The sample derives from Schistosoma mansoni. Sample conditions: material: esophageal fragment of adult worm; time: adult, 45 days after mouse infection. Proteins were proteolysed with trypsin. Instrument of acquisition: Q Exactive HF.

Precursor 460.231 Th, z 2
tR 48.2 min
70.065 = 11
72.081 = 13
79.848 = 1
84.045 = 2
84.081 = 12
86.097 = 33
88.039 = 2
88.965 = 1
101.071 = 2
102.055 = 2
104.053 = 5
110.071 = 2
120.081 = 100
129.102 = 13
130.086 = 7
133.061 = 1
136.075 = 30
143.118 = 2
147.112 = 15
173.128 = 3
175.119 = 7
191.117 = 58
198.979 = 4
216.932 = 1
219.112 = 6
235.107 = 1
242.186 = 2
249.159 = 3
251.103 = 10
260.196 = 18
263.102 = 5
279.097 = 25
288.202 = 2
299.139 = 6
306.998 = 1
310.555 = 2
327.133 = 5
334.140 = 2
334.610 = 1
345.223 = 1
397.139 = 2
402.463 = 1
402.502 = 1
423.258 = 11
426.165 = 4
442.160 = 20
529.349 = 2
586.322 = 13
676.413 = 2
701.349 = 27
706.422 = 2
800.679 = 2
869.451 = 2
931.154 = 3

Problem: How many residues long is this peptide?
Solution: Number of residues: 7.

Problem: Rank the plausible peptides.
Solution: AFDYYLK
Posterior probability: 99%
Next best: none

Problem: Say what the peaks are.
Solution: 84.081: immonium K-NH3 | 86.097: immonium L/I | 88.039: immonium D | 120.081: immonium F | 129.102: y1-H2O | 130.086: y1-NH3 | 136.075: immonium Y | 147.112: y1 | 191.117: a2 | 219.112: b2 | 235.107: int FD-CO | 242.186: y2-H2O | 251.103: int DY-CO | 260.196: y2 | 263.102: int FD | 279.097: int DY | 299.139: int YY-CO | 327.133: int YY | 334.140: b3 | 423.258: y3 | 426.165: int FDY | 442.160: int DYY | 586.322: y4 | 701.349: y5

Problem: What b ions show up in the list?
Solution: b2 and b3.

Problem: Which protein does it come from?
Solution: Usp domain-containing protein (G4V5S2), residues 32 to 38; it is shared, with other genes numbering 1.

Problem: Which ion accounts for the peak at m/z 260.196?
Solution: m/z: 260.196 | Ion: y2 | Description: the last 2 residues (LK), charge 1+